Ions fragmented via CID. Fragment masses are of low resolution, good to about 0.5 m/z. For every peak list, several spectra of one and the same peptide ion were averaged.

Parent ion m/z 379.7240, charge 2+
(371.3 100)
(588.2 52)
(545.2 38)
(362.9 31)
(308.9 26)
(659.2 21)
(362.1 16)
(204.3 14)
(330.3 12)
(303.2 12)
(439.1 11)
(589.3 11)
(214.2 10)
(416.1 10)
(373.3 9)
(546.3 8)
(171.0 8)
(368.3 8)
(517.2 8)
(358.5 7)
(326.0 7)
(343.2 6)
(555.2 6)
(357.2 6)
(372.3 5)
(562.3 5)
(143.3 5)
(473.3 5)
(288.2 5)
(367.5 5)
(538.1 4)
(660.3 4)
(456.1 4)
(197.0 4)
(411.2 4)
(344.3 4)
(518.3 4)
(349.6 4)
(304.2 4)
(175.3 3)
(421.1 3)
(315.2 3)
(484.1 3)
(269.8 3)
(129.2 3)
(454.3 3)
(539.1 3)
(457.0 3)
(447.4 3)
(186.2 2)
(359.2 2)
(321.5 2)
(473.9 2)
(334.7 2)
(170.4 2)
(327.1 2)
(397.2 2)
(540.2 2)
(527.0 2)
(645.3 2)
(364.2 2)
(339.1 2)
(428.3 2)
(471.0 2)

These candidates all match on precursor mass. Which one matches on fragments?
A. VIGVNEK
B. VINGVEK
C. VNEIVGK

Option C, VNEIVGK. The counts of b and y ions that match are 4 for A, 4 for B and 10 for C.

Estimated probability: 0.98
Assignments: b2-17 at 197.0, y2 at 204.3, b2 at 214.2, y3 at 303.2, a3 at 315.2, b3-17 at 326.0, y6(2+) at 330.3, b3 at 343.2, y4 at 416.1, b4-17 at 439.1, b4 at 456.1, y5 at 545.2, y5 M+1 at 546.3, b5 at 555.2, y6 at 659.2, y6 M+1 at 660.3